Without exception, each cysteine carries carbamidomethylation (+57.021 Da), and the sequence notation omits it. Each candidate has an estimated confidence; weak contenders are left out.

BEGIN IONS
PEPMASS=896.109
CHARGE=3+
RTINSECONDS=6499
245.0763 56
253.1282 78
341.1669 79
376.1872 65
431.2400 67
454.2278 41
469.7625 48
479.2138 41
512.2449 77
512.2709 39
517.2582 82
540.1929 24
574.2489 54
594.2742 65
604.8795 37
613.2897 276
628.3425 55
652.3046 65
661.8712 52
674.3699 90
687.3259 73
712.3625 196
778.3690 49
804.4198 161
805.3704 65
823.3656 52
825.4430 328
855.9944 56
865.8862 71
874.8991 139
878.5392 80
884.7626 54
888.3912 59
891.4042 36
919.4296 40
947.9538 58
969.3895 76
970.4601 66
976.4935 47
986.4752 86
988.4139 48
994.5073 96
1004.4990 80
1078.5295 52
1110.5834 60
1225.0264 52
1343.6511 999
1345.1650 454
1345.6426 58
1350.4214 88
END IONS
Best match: VTSASATGESLTSEQQNGLLVTTASPH (90%)
PTMs: none
Theoretical neutral mass: 2685.3093 Da
Backbone bonds with an ion: 9 of 26
Order not fixed by the main ion series: V1-A6, T7-S10, T12-G18, T23-S25, P26-H27
Interpreted peaks:
  253.1282 y2+
  512.2449 y5+
  613.2897 y6+
  712.3625 y7+
  825.4430 y8+
  469.7625 y9++
  517.2582 b6+
  891.4042 b10+
  1004.4990 b11+
  986.4752 b11-H2O+
  976.4935 a11+
  1343.6511 precursor++

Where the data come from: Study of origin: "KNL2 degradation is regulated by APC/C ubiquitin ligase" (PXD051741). Source species: Arabidopsis thaliana. GS-tagged KNL2 was affinity-purified on IgG magnetic beads from PSB-D cell extracts, separated by SDS-PAGE, and the gel lanes were sliced and digested in-gel with trypsin. Peptides were run on a C18 nanoLC coupled to a maXis plus UHR-QTOF with DDA and CID. Conditions of this sample: extract: IgG bead affinity purification, in-gel tryptic digest. The digestion used trypsin. Spectra were acquired on maXis.